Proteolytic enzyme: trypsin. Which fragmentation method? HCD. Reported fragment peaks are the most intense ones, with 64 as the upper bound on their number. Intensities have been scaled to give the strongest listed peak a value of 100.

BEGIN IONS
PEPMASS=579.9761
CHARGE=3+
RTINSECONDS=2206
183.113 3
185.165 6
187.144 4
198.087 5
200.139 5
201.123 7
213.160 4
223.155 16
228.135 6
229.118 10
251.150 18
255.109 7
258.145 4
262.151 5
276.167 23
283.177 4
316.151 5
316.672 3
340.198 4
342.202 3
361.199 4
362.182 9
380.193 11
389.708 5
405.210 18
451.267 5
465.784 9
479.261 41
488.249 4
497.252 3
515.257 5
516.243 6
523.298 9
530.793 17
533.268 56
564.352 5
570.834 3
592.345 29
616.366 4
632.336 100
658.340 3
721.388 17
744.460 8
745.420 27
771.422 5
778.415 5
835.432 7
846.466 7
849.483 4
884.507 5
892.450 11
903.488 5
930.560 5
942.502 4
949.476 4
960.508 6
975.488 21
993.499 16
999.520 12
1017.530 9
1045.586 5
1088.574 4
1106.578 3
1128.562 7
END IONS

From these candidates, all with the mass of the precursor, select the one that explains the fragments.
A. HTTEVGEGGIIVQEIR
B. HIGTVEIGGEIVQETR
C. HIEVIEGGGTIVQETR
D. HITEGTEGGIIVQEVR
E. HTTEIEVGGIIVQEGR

C, sequence HIEVIEGGGTIVQETR. b and y ions matched to peaks: 0 for A, 10 for B, 23 for C, 1 for D and 0 for E.

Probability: 99%
Ion assignments: 276.167 [y2 +TR] | 405.210 [y3 +E] | 533.268 [y4 +Q] | 632.336 [y5 +V] | 316.672 [y5++] | 745.420 [y6 +I] | 846.466 [y7 +T] | 903.488 [y8 +G] | 960.508 [y9 +G] | 1017.530 [y10 +G] | 251.150 [b2 +HI] | 380.193 [b3 +E] | 479.261 [b4 +V] | 592.345 [b5 +I] | 721.388 [b6 +E] | 361.199 [b6++] | 778.415 [b7 +G] | 389.708 [b7++] | 835.432 [b8 +G] | 892.450 [b9 +G] | 993.499 [b10 +T] | 497.252 [b10++] | 1106.578 [b11 +I] | 515.257 [y4-H2O] | 516.243 [y4-NH3] | 942.502 [y9-H2O] | 999.520 [y10-H2O] | 1128.562 [y11-H2O] | 362.182 [b3-H2O] | 975.488 [b10-H2O] | 488.249 [b10-H2O++] | 1088.574 [b11-H2O] | 223.155 [a2] | 451.267 [a4] | 564.352 [a5] | 185.165 [VI-CO internal] | 200.139 [VQ-CO internal] | 201.123 [EV-CO internal] | 213.160 [VI internal] | 228.135 [VQ internal] | 229.118 [EV internal] | 342.202 [IEV internal]